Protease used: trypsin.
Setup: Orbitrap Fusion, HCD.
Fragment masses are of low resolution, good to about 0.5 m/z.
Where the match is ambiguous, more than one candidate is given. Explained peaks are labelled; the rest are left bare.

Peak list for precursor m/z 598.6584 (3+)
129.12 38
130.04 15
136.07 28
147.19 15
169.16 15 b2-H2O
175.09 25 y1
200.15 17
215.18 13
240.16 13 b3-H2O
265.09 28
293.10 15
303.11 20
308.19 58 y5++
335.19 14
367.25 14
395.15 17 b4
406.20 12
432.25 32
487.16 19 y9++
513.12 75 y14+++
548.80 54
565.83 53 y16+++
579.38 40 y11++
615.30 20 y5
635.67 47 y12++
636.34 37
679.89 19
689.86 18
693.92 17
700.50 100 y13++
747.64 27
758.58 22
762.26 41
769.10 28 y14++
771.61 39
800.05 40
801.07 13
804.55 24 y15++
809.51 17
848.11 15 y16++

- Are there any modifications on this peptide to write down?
  None.

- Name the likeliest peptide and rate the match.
  VSAHEILAGSVDGNLRR (0.99)

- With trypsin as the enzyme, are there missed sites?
  Count: 1. Location: after R16.

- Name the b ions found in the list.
  b4.

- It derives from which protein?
  WD repeat domain-containing protein 83 (wdr83, Q3KQ62), residues 161 to 177.